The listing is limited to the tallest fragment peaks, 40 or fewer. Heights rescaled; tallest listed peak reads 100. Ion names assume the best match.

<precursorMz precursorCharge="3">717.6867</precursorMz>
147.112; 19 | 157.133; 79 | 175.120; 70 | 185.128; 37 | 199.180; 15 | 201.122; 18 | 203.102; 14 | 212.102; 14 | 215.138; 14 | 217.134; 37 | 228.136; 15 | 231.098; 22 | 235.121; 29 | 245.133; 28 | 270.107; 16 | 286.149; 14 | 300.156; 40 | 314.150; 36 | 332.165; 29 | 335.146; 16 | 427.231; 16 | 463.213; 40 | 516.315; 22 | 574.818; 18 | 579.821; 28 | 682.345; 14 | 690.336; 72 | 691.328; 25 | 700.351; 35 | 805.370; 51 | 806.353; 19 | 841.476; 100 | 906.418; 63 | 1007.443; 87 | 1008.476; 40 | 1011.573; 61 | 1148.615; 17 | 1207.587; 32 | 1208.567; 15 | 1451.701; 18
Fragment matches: 175.120: y(1) +R, 335.146: y(2) +C[+57.0215], 463.213: y(3) +Q, 690.336: y(5) +NL, 805.370: y(6) +D, 906.418: y(7) +T, 1007.443: y(8) +T, 1207.587: y(10) +SI, 1451.701: y(12) +PF, 185.128: b(2) +AL, 300.156: b(3) +D, 700.351: b(7), 682.345: b(7)-H2O, 157.133: a(2), 201.122: int. SI, 203.102: int. TT, 215.138: int. IT, 228.136: int. NL, 231.098: int. TE
Suggested sequence: ALDATEVPFSITTDNLQC[+57.0215]R
Reliability: secure, 99%
PTMs: carbamidomethylation on C18
Chemical formula: C91H147N25O33S
Calculated monoisotopic mass: 2150.0314 Da
Backbone bonds with an ion: 11 of 18
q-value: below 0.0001
From protein: Tektin-4 (TEKT4, Q8WW24)
Position in protein: 129-147
Observed mass: 2150.038 Da
Order not fixed by the main ion series: A1-L2, A4-V7, P8-F9, S10-I11, N15-L16

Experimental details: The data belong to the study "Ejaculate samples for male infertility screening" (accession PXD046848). The sample comes from Homo sapiens. Sample conditions: material: spermatozoa; clinical group: healthy normozoospermic fertile. Protein digestion was performed with trypsin. The instrument was Q Exactive HF.